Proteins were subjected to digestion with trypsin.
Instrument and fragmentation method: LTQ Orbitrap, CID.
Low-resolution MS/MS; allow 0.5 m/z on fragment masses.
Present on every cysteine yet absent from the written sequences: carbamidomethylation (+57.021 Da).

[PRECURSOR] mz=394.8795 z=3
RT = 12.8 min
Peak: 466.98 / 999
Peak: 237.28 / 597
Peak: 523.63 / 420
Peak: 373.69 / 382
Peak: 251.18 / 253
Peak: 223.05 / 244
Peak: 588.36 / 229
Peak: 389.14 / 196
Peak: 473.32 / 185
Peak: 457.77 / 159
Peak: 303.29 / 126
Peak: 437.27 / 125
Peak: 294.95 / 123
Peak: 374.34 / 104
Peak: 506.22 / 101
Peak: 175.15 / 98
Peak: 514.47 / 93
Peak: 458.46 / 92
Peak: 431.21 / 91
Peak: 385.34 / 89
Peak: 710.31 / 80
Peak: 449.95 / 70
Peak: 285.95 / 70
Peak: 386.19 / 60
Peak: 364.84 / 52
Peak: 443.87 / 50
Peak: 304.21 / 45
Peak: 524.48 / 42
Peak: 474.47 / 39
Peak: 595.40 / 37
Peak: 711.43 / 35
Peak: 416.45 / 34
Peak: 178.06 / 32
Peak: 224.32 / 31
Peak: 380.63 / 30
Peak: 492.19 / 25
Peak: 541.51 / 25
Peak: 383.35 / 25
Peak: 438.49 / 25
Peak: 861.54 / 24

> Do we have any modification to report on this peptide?
None.

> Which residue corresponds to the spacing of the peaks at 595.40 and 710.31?
The interval measures 114.91 and matches aspartate (D), residue mass 115.03.

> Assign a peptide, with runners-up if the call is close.
HIADSADGLKR [confident]

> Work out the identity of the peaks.
175.15 (y1); 303.29 (y2); 416.45 (y3); 473.32 (y4); 237.28 (y4 2+); 588.36 (y5); 294.95 (y5 2+); 373.69 (y7 2+); 861.54 (y8); 431.21 (y8 2+); 466.98 (y9 2+); 523.63 (y10 2+); 251.18 (b2); 437.27 (b4); 595.40 (b6); 710.31 (b7); 364.84 (y7-H2O 2+); 457.77 (y9-H2O 2+); 514.47 (y10-H2O 2+); 506.22 (b5-H2O); 389.14 (p-H2O 3+); 474.47 (y4 isotope); 711.43 (b7 isotope)